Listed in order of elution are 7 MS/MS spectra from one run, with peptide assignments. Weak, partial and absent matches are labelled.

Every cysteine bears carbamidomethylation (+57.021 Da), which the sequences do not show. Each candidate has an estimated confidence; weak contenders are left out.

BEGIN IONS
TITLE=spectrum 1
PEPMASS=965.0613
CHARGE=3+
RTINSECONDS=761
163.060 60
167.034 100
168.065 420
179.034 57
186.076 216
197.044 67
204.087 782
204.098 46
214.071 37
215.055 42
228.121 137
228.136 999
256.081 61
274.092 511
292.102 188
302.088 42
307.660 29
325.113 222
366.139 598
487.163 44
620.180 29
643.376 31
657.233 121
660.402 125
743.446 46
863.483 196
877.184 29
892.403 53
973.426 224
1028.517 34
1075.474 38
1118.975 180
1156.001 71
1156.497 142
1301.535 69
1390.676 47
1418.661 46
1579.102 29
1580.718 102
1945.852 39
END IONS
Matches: not identified

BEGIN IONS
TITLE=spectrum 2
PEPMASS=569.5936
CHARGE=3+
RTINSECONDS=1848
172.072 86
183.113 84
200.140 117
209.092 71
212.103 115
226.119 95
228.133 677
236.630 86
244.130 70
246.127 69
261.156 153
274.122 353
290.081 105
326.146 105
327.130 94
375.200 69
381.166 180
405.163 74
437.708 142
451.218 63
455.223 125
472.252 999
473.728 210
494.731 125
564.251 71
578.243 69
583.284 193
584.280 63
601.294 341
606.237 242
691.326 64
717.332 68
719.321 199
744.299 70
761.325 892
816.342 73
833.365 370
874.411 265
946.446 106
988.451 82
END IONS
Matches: {"LCMGSGLNLCEPNNK": "99%"}
Modifications: only the fixed ones; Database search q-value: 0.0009
Marked peaks: y(2) = 261.156; y(3) = 375.200; y(4) = 472.252; y(4)²⁺ = 236.630; y(5) = 601.294; y(6) = 761.325; y(6)²⁺ = 381.166; y(7) = 874.411; y(7)²⁺ = 437.708; y(8) = 988.451; y(8)²⁺ = 494.731; y(13)²⁺ = 717.332; b(2) = 274.122; b(3) = 405.163; b(6) = 606.237; b(7) = 719.321; b(8) = 833.365; b(9) = 946.446; y(2)-NH3 = 244.130; y(4)-NH3 = 455.223; y(5)-H2O = 583.284; y(6)-NH3 = 744.299; b(8)-NH3 = 816.342; a(2) = 246.127; a(6) = 578.243; a(7) = 691.326; internal-LN-CO = 200.140; internal-PN = 212.103; internal-LN = 228.133; internal-CE = 290.081; internal-PNN = 326.146

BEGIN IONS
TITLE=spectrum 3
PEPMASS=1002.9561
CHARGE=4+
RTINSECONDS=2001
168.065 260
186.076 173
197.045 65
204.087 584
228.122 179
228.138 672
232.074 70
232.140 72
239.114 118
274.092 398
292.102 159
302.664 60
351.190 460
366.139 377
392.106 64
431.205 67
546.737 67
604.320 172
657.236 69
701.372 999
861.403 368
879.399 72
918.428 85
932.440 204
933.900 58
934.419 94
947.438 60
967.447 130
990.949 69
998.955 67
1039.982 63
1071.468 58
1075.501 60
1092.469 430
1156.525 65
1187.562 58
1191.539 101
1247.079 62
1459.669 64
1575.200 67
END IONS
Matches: not identified

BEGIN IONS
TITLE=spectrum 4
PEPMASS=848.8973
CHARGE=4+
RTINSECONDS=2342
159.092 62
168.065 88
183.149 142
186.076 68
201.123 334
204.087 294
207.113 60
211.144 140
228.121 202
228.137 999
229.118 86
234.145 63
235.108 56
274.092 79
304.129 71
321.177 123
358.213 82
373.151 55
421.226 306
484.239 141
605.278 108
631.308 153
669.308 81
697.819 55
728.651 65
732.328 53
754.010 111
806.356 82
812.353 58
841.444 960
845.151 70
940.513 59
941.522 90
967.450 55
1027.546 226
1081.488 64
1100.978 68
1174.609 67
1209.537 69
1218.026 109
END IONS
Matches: {"DLTSLGHNENQQGSFSSQGGSSFSVPIFYSSK": "90%"}
Modifications: none; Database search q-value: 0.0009
Marked peaks: y(2) = 234.145; y(3) = 321.177; y(4) = 484.239; y(5) = 631.308; y(7) = 841.444; y(7)²⁺ = 421.226; y(8) = 940.513; y(9) = 1027.546; y(10) = 1174.609; b(2) = 229.118; b(9) = 967.450; b(10) = 1081.488; b(11)²⁺ = 605.278; b(12)²⁺ = 669.308; b(13)²⁺ = 697.819; b(14)-H2O²⁺ = 732.328; b(15)-NH3²⁺ = 806.356; b(22)-H2O²⁺ = 1100.978; b(24)-H2O²⁺ = 1218.026; a(2) = 201.123; internal-PI-CO = 183.149; internal-SF-CO = 207.113; internal-PI = 211.144; internal-SF = 235.108; internal-PIF = 358.213

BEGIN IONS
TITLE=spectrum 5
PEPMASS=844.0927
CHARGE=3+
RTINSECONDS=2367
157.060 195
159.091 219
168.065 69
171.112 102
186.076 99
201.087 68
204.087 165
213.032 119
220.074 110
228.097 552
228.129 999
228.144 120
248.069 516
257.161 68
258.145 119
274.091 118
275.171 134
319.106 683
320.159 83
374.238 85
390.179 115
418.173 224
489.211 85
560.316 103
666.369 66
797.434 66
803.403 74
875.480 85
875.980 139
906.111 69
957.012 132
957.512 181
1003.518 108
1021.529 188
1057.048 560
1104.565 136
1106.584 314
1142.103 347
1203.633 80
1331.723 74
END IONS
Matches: {"SCAVAEYGVYVKVTSIQDWVQK": "99%"}
Modifications: only the fixed ones; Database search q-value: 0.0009
Marked peaks: y(2) = 275.171; y(3) = 374.238; y(4) = 560.316; y(6) = 803.403; y(8) = 1003.518; y(9) = 1104.565; y(10) = 1203.633; y(11) = 1331.723; y(11)²⁺ = 666.369; y(13)²⁺ = 797.434; y(15)²⁺ = 875.480; y(16)²⁺ = 957.012; y(17)²⁺ = 1021.529; y(18)²⁺ = 1057.048; y(19)²⁺ = 1106.584; y(20)²⁺ = 1142.103; b(2) = 248.069; b(3) = 319.106; b(4) = 418.173; b(5) = 489.211; y(2)-H2O = 257.161; y(2)-NH3 = 258.145; a(2) = 220.074; a(4) = 390.179; internal-AV = 171.112; internal-AE = 201.087; internal-YGV = 320.159; imm(W) = 159.091; y(15)²⁺ 13C = 875.980; y(16)²⁺ 13C = 957.512

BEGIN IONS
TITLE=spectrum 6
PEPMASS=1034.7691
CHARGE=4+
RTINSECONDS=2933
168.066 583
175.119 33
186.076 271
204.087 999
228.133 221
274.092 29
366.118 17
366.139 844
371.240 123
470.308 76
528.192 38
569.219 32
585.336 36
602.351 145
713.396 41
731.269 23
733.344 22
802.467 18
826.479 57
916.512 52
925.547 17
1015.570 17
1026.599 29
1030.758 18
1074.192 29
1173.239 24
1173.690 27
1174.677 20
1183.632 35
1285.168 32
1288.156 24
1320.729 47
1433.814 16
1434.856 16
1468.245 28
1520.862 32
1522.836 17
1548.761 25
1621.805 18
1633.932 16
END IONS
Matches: {"NNNEKDM[+15.9949]ALTAFVLISLQEAKDICEEQVNSLPGSITK": "60%"}
Marked peaks: y(6) = 602.351; y(8) = 802.467; y(9) = 916.512; y(10) = 1015.570; b(23)²⁺ = 1288.156; b(28)³⁺ = 1074.192

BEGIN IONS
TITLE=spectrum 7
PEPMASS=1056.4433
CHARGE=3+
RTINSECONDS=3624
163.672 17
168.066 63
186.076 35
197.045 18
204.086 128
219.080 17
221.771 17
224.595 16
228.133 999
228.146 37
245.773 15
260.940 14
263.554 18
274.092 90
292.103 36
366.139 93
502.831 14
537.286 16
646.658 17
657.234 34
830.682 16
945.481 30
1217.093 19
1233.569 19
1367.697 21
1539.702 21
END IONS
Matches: unidentified

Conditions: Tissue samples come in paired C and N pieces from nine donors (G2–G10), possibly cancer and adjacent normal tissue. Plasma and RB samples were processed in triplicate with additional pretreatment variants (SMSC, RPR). Sample conditions: material: serum. Protein digestion was performed with trypsin. Fragmented by HCD.